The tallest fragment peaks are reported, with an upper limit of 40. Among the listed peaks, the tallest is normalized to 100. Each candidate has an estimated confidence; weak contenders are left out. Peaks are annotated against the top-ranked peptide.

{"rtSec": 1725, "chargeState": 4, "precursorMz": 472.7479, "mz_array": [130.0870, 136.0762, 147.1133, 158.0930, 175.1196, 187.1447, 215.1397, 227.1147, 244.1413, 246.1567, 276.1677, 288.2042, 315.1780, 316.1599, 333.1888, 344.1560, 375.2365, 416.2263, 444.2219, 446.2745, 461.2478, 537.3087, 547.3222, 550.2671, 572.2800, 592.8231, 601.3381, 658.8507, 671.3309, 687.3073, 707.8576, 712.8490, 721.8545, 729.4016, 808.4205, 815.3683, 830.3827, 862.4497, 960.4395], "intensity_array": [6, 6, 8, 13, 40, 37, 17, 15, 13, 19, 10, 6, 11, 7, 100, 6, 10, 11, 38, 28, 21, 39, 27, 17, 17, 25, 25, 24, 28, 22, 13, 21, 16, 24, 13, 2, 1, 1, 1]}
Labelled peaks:
175.1196: y1
246.1567: y2
333.1888: y3
446.2745: y4
547.3222: y5
537.3087: y9++
601.3381: y10++
658.8507: y11++
244.1413: b2
315.1780: b3
158.0930: b3++
444.2219: b4
572.2800: b5
687.3073: b6
344.1560: b6++
815.3683: b7
550.2671: b9++
671.3309: b11++
721.8545: b12++
316.1599: y3-NH3
592.8231: y10-NH3++
227.1147: b2-NH3
712.8490: b12-H2O++
416.2263: a4
187.1447: TL-CO internal
215.1397: TL internal
Peptide call: SRAEQDQQRLETLSAR (99%)
Modified residues: none; Theoretical neutral mass: 1886.9559 Da; Error: +3.5 ppm; Matched intensity: 84%; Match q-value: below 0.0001; Observed mass: 1886.962 Da

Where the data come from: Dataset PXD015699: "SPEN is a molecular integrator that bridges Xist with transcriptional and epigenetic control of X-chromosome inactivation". Organism of origin: Mus musculus. Sample conditions: material: nuclear extract; extract: GFP-trap immunoprecipitate. Enzyme used for proteolysis: trypsin. Instrument: Q Exactive HF-X, HCD.